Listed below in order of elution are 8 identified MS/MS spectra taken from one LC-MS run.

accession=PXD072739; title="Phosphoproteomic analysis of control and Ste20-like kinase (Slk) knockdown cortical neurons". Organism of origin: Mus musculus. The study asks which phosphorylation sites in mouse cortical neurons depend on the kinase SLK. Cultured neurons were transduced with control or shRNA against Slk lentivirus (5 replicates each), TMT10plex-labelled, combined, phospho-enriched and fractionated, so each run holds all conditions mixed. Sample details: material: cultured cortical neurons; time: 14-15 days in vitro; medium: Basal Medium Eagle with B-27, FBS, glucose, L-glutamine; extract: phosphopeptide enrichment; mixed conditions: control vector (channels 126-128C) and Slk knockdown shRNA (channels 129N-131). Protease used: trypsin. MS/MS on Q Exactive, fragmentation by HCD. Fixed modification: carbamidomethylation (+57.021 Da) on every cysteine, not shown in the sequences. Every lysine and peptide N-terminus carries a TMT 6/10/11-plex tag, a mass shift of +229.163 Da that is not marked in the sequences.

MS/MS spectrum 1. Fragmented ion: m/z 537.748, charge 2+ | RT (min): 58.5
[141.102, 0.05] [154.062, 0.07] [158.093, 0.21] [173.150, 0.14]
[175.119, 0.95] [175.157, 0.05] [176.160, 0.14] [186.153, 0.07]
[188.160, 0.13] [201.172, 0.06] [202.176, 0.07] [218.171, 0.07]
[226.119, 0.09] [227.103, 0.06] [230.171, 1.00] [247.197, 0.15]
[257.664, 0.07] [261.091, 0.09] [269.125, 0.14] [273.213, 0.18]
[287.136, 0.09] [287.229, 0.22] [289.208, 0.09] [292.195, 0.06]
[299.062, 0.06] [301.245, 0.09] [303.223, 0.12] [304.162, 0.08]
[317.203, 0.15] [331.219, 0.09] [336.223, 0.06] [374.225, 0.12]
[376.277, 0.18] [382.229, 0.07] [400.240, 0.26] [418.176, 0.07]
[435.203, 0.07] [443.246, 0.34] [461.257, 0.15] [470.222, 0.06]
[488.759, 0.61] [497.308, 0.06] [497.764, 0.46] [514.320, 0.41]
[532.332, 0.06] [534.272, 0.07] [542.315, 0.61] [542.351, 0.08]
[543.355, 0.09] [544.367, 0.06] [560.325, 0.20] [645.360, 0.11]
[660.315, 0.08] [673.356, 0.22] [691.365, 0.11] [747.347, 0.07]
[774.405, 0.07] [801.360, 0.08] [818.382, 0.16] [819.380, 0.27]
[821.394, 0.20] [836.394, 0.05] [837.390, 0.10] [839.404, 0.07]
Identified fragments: 175.119 -> y1+ | 304.162 -> y2+ | 435.203 -> y3+ | 534.272 -> y4+ | 317.203 -> b1+ | 374.225 -> b2+ | 158.093 -> y1-NH3+ | 287.136 -> y2-NH3+ | 418.176 -> y3-NH3+ | 660.315 -> y6-H3PO4+ | 443.246 -> b3-H3PO4+ | 542.315 -> b4-H3PO4+ | 673.356 -> b5-H3PO4+ | 289.208 -> a1+ | 488.759 -> parent-H3PO4++ | 230.171 -> whole tag
Proposed sequence: SGS[+79.9663]VMER
Posterior probability: 0.99
Calculated mass: 1073.4780 Da | Bond coverage: 6 of 6 | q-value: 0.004 | Residues the ladder does not order: none

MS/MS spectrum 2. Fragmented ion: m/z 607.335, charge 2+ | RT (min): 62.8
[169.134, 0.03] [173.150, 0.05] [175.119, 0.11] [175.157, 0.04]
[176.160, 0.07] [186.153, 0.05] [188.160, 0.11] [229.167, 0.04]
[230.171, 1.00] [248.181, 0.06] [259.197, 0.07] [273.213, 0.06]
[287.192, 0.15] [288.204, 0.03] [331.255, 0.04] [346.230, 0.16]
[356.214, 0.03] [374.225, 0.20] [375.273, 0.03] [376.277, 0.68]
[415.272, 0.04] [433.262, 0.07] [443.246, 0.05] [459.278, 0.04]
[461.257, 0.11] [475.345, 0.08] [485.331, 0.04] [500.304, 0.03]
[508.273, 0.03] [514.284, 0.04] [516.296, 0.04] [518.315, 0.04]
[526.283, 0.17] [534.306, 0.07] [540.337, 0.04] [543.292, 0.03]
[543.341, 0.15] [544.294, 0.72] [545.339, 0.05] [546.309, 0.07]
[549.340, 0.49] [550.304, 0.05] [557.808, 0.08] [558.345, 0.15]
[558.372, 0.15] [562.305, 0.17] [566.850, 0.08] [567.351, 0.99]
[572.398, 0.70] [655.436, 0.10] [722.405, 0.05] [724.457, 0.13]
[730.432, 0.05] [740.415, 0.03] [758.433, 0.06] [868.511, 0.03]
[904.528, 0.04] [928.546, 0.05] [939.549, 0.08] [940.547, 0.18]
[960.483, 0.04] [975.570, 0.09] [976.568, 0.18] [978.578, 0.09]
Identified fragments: 376.277 -> y1+ | 475.345 -> y2+ | 572.398 -> y3+ | 287.192 -> b1+ | 374.225 -> b2+ | 461.257 -> b3+ | 655.436 -> y4-H3PO4+ | 356.214 -> b2-H2O+ | 443.246 -> b3-H2O+ | 544.294 -> b4-H3PO4+ | 740.415 -> b6-H3PO4+ | 259.197 -> a1+ | 346.230 -> a2+ | 433.262 -> a3+ | 558.345 -> parent-H3PO4++ | 230.171 -> whole tag
Proposed sequence: GSST[+79.9663]PVK
Posterior probability: 0.99
Calculated mass: 1212.6521 Da | Bond coverage: 6 of 6 | Residues the ladder does not order: none

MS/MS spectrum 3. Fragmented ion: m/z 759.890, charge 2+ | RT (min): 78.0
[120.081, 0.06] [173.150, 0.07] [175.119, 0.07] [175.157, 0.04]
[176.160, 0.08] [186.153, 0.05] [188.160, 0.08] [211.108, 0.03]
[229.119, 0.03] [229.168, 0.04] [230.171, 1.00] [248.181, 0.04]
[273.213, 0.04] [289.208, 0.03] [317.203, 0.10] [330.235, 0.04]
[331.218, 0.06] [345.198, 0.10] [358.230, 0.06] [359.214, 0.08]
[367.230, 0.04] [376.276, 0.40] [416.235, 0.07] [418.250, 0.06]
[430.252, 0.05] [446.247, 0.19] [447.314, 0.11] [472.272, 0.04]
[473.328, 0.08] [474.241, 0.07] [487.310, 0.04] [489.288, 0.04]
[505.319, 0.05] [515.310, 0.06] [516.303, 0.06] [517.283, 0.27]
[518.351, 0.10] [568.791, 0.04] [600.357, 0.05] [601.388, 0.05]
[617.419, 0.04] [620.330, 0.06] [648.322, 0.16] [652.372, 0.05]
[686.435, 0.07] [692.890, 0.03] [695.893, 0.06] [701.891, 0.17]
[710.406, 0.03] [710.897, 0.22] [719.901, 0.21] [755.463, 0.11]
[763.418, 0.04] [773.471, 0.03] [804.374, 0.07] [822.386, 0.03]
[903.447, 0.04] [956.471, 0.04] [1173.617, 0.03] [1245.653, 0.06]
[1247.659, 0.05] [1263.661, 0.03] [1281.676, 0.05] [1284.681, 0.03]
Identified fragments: 376.276 -> y1+ | 447.314 -> y2+ | 518.351 -> y3+ | 617.419 -> y4+ | 317.203 -> b1+ | 446.247 -> b2+ | 517.283 -> b3+ | 648.322 -> b4+ | 686.435 -> y5-H3PO4+ | 773.471 -> y6-H3PO4+ | 804.374 -> b6-H3PO4+ | 903.447 -> b7-H3PO4+ | 289.208 -> a1+ | 418.250 -> a2+ | 489.288 -> a3+ | 620.330 -> a4+ | 710.897 -> parent-H3PO4++ | 230.171 -> whole tag
Proposed sequence: SEAMSS[+79.9663]VAAK
Posterior probability: 0.85
Next best: SEAMS[+79.9663]SVAAK, 0.15
Too few site-determining ions to place the modification firmly.
Calculated mass: 1517.7566 Da | Bond coverage: 8 of 9 | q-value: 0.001 | Residues the ladder does not order: S5-S6

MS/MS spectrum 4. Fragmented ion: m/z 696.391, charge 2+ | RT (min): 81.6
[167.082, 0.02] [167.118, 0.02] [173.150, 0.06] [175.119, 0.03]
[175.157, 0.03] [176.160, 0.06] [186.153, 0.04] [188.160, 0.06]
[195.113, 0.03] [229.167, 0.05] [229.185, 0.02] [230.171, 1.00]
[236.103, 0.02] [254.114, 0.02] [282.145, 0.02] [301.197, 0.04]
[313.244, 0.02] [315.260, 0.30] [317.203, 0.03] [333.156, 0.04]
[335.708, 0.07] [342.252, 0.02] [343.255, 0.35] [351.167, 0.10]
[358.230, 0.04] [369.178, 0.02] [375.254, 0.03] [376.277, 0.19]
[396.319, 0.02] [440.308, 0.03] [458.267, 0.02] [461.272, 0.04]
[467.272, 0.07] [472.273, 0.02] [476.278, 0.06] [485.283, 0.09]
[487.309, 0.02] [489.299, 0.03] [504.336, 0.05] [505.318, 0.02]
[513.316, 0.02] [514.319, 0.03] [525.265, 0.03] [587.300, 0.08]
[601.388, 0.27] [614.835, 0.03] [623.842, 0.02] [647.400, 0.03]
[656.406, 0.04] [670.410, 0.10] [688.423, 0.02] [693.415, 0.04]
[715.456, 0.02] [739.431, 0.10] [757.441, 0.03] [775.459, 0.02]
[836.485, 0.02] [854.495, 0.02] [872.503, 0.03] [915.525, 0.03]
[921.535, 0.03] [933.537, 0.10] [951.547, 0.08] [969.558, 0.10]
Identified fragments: 376.277 -> y1+ | 504.336 -> y2+ | 601.388 -> y3+ | 525.265 -> y7++ | 343.255 -> b1+ | 440.308 -> b2+ | 487.309 -> y2-NH3+ | 670.410 -> y4-H3PO4+ | 335.708 -> y4-H3PO4++ | 757.441 -> y5-H3PO4+ | 854.495 -> y6-H3PO4+ | 951.547 -> y7-H3PO4+ | 476.278 -> y7-H3PO4++ | 693.415 -> b5-H3PO4+ | 315.260 -> a1+ | 647.400 -> parent-H3PO4++ | 282.145 -> int PPS | 230.171 -> whole tag
Proposed sequence: LPPSS[+79.9663]PQK
Posterior probability: 0.85
Next best: LPPS[+79.9663]SPQK, 0.10
Too few site-determining ions to place the modification firmly.
Calculated mass: 1390.7627 Da | Bond coverage: 5 of 7 | Residues the ladder does not order: P3-S5

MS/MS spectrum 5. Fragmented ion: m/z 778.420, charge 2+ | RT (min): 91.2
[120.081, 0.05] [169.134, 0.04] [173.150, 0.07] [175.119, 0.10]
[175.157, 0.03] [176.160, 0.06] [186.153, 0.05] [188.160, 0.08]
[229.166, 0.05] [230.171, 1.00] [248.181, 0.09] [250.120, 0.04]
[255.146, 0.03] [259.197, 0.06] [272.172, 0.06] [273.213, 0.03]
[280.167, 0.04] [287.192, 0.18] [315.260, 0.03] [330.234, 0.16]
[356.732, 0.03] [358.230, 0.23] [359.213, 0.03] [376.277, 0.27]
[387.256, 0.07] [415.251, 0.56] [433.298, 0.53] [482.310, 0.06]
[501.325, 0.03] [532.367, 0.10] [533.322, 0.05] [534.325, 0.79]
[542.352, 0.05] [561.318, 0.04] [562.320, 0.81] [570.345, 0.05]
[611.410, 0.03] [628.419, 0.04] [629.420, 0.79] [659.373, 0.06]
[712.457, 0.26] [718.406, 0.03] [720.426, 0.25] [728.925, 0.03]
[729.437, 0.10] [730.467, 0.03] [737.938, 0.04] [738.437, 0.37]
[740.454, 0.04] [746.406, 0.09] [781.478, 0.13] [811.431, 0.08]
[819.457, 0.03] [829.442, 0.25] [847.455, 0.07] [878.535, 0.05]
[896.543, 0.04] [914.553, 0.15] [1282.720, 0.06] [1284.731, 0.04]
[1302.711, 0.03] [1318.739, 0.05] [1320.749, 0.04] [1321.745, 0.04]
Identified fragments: 376.277 -> y1+ | 433.298 -> y2+ | 532.367 -> y3+ | 629.420 -> y4+ | 287.192 -> b1+ | 358.230 -> b2+ | 415.251 -> b3+ | 562.320 -> b4+ | 659.373 -> b5+ | 746.406 -> b6+ | 611.410 -> y4-H2O+ | 712.457 -> y5-H3PO4+ | 356.732 -> y5-H3PO4++ | 896.543 -> y7-H3PO4+ | 829.442 -> b7-H3PO4+ | 259.197 -> a1+ | 330.234 -> a2+ | 387.256 -> a3+ | 534.325 -> a4+ | 718.406 -> a6+ | 729.437 -> parent-H3PO4++ | 120.081 -> Imm-F | 230.171 -> whole tag
Proposed sequence: GAGFPST[+79.9663]PVGK
Posterior probability: 0.98
Calculated mass: 1554.8213 Da | Bond coverage: 10 of 10 | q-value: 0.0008 | Residues the ladder does not order: none

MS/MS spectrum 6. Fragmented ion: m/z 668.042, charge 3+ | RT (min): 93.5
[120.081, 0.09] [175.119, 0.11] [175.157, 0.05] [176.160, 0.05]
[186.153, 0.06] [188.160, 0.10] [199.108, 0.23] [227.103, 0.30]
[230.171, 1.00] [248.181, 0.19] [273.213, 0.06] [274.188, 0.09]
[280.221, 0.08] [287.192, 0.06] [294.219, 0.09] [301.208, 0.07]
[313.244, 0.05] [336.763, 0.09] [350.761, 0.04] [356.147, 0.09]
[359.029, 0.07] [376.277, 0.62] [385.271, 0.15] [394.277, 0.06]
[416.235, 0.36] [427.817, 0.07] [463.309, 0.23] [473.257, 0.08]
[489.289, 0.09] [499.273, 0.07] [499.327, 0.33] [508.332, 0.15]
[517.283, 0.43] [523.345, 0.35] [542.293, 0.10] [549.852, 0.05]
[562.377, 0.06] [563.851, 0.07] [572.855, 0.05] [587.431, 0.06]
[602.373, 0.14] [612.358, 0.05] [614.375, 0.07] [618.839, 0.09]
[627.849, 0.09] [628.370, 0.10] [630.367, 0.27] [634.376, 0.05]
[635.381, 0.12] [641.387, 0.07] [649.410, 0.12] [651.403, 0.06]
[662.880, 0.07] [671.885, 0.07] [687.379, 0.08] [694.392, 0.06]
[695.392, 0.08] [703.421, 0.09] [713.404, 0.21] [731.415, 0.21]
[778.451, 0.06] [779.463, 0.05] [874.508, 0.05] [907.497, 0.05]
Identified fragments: 376.277 -> y1+ | 463.309 -> y2+ | 562.377 -> y3+ | 649.410 -> y4+ | 778.451 -> y5+ | 907.497 -> y6+ | 587.431 -> b1+ | 294.219 -> b1++ | 350.761 -> b2++ | 385.271 -> b3-H3PO4++ | 499.327 -> b5-H3PO4++ | 563.851 -> b6-H3PO4++ | 628.370 -> b7-H3PO4++ | 671.885 -> b8-H3PO4++ | 635.381 -> parent-H3PO4+++ | 230.171 -> whole tag
Proposed sequence: KLS[+79.9663]LDEESVSK
Posterior probability: 0.98
Calculated mass: 2001.1004 Da | Bond coverage: 8 of 10 | Residues the ladder does not order: S3-D5

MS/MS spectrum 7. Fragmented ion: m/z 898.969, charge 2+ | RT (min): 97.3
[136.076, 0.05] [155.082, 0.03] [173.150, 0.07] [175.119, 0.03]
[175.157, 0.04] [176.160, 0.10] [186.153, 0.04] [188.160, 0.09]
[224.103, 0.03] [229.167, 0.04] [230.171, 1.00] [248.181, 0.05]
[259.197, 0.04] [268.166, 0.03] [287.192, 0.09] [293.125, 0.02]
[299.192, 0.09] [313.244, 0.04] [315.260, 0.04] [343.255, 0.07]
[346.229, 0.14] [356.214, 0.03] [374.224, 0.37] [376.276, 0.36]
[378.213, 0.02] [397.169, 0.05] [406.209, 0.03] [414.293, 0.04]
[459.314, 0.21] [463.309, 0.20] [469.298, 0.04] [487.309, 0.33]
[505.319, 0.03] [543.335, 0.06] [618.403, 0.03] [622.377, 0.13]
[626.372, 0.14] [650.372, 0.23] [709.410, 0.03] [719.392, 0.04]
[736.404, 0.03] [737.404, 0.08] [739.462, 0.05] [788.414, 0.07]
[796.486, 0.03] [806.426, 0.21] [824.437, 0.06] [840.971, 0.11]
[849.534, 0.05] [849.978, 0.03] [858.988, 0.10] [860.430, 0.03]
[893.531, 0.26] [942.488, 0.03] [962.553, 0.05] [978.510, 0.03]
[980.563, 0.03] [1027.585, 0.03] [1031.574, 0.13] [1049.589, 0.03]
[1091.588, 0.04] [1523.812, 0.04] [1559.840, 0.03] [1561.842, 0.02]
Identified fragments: 376.276 -> y1+ | 463.309 -> y2+ | 626.372 -> y3+ | 739.462 -> y4+ | 893.531 -> y6+ | 287.192 -> b1+ | 374.224 -> b2+ | 487.309 -> b3+ | 650.372 -> b4+ | 737.404 -> b5+ | 962.553 -> y7-H3PO4+ | 1049.589 -> y8-H3PO4+ | 356.214 -> b2-H2O+ | 469.298 -> b3-H2O+ | 719.392 -> b5-H2O+ | 806.426 -> b6-H3PO4+ | 259.197 -> a1+ | 346.229 -> a2+ | 459.314 -> a3+ | 622.377 -> a4+ | 709.410 -> a5+ | 849.978 -> parent-H3PO4++ | 155.082 -> int PG | 268.166 -> int PGL | 136.076 -> Imm-Y | 230.171 -> whole tag
Proposed sequence: GSIYSS[+79.9663]PGLYSK
Posterior probability: 0.95
Calculated mass: 1795.9163 Da | Bond coverage: 10 of 11 | Residues the ladder does not order: P7-G8

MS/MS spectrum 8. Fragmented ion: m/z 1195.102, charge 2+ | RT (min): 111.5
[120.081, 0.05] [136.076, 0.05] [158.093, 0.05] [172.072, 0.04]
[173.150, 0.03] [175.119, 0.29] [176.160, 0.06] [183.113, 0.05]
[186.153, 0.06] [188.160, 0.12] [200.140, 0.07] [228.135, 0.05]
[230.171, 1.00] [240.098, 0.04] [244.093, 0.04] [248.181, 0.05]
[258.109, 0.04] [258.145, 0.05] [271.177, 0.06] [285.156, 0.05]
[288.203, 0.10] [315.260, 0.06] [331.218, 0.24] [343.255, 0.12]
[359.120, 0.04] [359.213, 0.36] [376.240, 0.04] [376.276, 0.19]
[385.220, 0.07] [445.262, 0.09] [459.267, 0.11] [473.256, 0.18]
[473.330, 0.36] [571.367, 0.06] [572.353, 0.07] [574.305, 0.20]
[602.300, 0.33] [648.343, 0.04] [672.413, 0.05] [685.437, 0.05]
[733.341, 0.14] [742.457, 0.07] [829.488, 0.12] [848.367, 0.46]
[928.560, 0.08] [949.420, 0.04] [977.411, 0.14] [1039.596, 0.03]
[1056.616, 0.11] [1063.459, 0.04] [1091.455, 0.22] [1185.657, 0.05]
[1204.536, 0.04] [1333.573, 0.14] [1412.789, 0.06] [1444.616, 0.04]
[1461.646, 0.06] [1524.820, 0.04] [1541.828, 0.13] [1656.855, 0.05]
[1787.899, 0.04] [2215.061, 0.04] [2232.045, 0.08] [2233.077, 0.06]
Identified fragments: 175.119 -> y1+ | 288.203 -> y2+ | 459.267 -> y4+ | 572.353 -> y5+ | 685.437 -> y6+ | 742.457 -> y7+ | 829.488 -> y8+ | 928.560 -> y9+ | 1056.616 -> y10+ | 1185.657 -> y11+ | 1412.789 -> y13+ | 1541.828 -> y14+ | 1656.855 -> y15+ | 1787.899 -> y16+ | 359.213 -> b1+ | 473.256 -> b2+ | 602.300 -> b3+ | 733.341 -> b4+ | 848.367 -> b5+ | 977.411 -> b6+ | 1091.455 -> b7+ | 1204.536 -> b8+ | 1333.573 -> b9+ | 1461.646 -> b10+ | 2215.061 -> b18+ | 158.093 -> y1-NH3+ | 271.177 -> y2-NH3+ | 385.220 -> y3-NH3+ | 1039.596 -> y10-NH3+ | 1444.616 -> b10-NH3+ | 331.218 -> a1+ | 445.262 -> a2+ | 574.305 -> a3+ | 949.420 -> a6+ | 1063.459 -> a7+ | 172.072 -> int GN | 200.140 -> int NL-CO | 228.135 -> int NL | 240.098 -> int EQ-H2O | 244.093 -> int NE | 258.109 -> int EQ | 258.145 -> int SGI | 285.156 -> int IGN | 359.120 -> int DEN | 230.171 -> whole tag
Proposed sequence: ENEMDENLEQVSGIIGNLR
Posterior probability: 0.99
Calculated mass: 2388.1794 Da | Bond coverage: 17 of 18 | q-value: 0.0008 | Residues the ladder does not order: G16-N17